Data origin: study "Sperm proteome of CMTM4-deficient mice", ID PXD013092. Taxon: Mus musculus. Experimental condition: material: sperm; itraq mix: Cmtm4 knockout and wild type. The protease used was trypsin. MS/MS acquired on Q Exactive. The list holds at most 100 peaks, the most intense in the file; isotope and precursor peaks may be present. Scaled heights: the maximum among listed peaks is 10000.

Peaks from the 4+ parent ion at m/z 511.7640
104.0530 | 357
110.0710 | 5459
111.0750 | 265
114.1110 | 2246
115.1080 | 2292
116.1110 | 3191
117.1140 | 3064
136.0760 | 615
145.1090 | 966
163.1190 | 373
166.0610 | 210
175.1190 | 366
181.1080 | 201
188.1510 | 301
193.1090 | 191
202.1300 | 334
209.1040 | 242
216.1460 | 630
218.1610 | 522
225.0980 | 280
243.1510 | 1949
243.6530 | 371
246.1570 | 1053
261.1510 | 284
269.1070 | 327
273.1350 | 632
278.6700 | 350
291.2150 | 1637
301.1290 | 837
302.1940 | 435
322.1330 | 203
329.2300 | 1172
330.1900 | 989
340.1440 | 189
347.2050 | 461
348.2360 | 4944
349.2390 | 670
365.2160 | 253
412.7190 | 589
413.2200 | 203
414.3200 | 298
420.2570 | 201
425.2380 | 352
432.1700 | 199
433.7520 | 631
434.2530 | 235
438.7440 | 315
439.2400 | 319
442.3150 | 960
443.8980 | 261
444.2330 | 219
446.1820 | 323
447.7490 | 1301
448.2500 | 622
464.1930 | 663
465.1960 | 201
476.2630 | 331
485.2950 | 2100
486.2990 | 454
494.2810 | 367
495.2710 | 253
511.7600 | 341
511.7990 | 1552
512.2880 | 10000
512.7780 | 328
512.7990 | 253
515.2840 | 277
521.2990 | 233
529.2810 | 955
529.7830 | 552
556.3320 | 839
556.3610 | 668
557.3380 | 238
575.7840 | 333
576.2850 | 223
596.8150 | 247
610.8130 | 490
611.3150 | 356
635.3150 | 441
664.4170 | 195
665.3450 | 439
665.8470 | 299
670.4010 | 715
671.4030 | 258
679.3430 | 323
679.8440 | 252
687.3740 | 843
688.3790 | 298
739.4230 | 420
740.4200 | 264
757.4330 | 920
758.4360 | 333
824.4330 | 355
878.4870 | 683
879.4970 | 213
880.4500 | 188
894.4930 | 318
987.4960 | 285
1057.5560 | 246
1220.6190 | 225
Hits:
  [iTRAQ4plex]-ALLNNSHYYHMAHGK[iTRAQ4plex] (prob. 0.99)
Mods: an iTRAQ 4-plex tag on the N-terminus and an iTRAQ 4-plex tag on K15
Chemical formula: C86[13C]6H138N26[15N]2O23S
Share of listed intensity explained: 68%
Backbone bonds with an ion: 14 of 14
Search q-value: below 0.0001
Protein match: Dihydrolipoyl dehydrogenase, mitochondrial (Dld, O08749)
Location: 90-104
Measured neutral mass: 2043.027 Da
Annotation:
  110.0710 H immonium
  348.2360 y2
  116.1110 reporter ion
  117.1140 reporter ion
  115.1080 reporter ion
  114.1110 reporter ion
  485.2950 y3
  243.1510 y3^2
  291.2150 y1
  447.7490 b7^2
  329.2300 b2
  145.1090 intact tag
  442.3150 b3
  529.2810 b8^2
  757.4330 b6
  687.3740 y5
  556.3320 y4
  301.1290 internal-HY
  670.4010 b5
  349.2390 y2 M+1
  556.3610 b4
  464.1930 internal-HYY
  273.1350 internal-HY-CO
  216.1460 b1
  448.2500 b7^2 M+1
  136.0760 Y immonium
  412.7190 y6^2
  529.7830 b8^2 M+1
  610.8130 b9^2
  486.2990 y3 M+1
  739.4230 b6-H2O
  243.6530 y3^2 M+1
  104.0530 M immonium
  611.3150 b9^2 M+1
  824.4330 y6
  278.6700 y4^2
  575.7840 y8^2
  758.4360 b6 M+1
  269.1070 internal-HM
  679.3430 b10^2
  439.2400 b7-NH3^2
  894.4930 b7
  438.7440 b7-H2O^2
  188.1510 a1
  414.3200 a3
  688.3790 y5 M+1
  987.4960 y7
  225.0980 internal-SH
  111.0750 H immonium M+1
  740.4200 b6-H2O M+1
  671.4030 b5 M+1
  679.8440 b10^2 M+1
  1057.5560 b8
  209.1040 internal-AH
  557.3380 y4 M+1
  1220.6190 b9
  576.2850 y8^2 M+1
  413.2200 y6^2 M+1
  465.1960 internal-HYY M+1
  181.1080 internal-AH-CO
  432.1700 internal-YHM
  340.1440 internal-HMA